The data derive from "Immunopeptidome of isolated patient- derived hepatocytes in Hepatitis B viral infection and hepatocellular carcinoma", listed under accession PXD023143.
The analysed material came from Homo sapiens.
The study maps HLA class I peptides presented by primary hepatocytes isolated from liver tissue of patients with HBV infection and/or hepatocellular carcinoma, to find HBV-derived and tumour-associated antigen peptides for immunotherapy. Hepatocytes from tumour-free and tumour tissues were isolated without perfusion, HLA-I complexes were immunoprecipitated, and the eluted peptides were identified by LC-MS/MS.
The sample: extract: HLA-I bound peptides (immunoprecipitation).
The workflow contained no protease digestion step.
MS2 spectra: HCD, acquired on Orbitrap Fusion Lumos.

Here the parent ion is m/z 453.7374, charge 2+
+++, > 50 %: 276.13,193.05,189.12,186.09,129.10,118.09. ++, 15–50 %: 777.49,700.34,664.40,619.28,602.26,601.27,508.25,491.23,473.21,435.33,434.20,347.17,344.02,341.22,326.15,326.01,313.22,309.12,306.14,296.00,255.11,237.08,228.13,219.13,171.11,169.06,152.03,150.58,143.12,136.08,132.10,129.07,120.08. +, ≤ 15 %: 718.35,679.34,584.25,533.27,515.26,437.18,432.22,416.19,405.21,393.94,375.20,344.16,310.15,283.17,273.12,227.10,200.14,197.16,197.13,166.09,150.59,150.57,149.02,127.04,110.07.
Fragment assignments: 118.09: y1+ +V | 189.12: y2+ +A | 186.09: b2+ +GQ | 273.12: b3+ +S | 344.16: b4+ +A | 491.23: b5+ +F | 619.28: b6+ +Q | 718.35: b7+ +V | 171.11: y2-H2O+ | 169.06: b2-NH3+ | 255.11: b3-H2O+ | 326.15: b4-H2O+ | 473.21: b5-H2O+ | 601.27: b6-H2O+ | 602.26: b6-NH3+ | 700.34: b7-H2O+ | 306.14: int. SAF | 347.17: int. AFQ | 375.20: int. FQV | 434.20: int. QSAF | 120.08: F immonium
Peptide call: GQSAFQVAV
Confidence: confident, 99%
Modified residues: none
Formula: C40H63N11O13
Theoretical neutral mass: 905.4607 Da
Error: -0.5 ppm
Intensity explained: 42%
Bonds covered: 7 of 8
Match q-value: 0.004
Protein's organism: Homo sapiens
Neutral mass: 905.460 Da